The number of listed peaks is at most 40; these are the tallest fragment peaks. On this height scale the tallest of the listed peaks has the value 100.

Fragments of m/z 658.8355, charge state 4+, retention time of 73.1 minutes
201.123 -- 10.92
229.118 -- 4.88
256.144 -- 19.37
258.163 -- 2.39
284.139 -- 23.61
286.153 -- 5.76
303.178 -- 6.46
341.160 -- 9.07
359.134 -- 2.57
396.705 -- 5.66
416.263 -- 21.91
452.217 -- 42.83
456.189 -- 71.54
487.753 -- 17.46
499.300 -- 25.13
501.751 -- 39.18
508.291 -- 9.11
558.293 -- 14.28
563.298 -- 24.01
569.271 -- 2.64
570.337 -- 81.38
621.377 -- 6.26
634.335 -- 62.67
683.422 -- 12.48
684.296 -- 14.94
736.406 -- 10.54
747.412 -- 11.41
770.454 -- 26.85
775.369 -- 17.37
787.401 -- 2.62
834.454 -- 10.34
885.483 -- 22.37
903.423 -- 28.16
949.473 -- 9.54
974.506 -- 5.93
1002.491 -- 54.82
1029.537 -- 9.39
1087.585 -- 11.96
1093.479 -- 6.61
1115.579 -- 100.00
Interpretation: LGLC(cam)HGHQVIPWGDLDSLAM(ox)LQR
Match probability: 0.99
Competing matches: none in contention
Modifications: carbamidomethylation on C4 and oxidation on M20
Molecular formula: C115H182N34O33S2
Monoisotopic mass: 2631.3050 Da
Share of listed intensity explained: 92%
Cleavages seen: 11 of 22
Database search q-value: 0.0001
Observed mass: 2631.313 Da
Ions assigned:
201.123 -- 10.92 int SL
229.118 -- 4.88 int DL
256.144 -- 19.37 int PW-CO
258.163 -- 2.39 none
284.139 -- 23.61 int PW
286.153 -- 5.76 y2-NH3
303.178 -- 6.46 y2
341.160 -- 9.07 int PWG
359.134 -- 2.57 int WGD
396.705 -- 5.66 none
416.263 -- 21.91 y3
452.217 -- 42.83 b8²⁺
456.189 -- 71.54 int PWGD
487.753 -- 17.46 none
499.300 -- 25.13 y4-CH4SO
501.751 -- 39.18 b9²⁺
508.291 -- 9.11 none
558.293 -- 14.28 b10²⁺
563.298 -- 24.01 y4
569.271 -- 2.64 int PWGDL
570.337 -- 81.38 y5-CH4SO
621.377 -- 6.26 none
634.335 -- 62.67 y5
683.422 -- 12.48 y6-CH4SO
684.296 -- 14.94 int PWGDLD
736.406 -- 10.54 none
747.412 -- 11.41 y6
770.454 -- 26.85 y7-CH4SO
775.369 -- 17.37 b7
787.401 -- 2.62 none
834.454 -- 10.34 y7
885.483 -- 22.37 y8-CH4SO
903.423 -- 28.16 b8
949.473 -- 9.54 y8
974.506 -- 5.93 a9
1002.491 -- 54.82 b9
1029.537 -- 9.39 none
1087.585 -- 11.96 a10
1093.479 -- 6.61 none
1115.579 -- 100.00 b10

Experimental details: Derived from Arabidopsis thaliana. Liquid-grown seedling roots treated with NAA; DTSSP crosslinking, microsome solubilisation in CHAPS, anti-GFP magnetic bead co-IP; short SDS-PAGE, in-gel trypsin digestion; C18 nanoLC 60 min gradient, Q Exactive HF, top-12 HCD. Conditions of this sample: strain: Col-0; material: roots; treatment: naphthyl acetic acid; dose: 5 µM; time: 3 days after treatment (17 days growth); medium: 0.3x Murashige and Skoog, 1% sucrose, liquid; extract: anti-GFP co-immunoprecipitation of crosslinked microsomes. Peptides were generated by digestion with trypsin.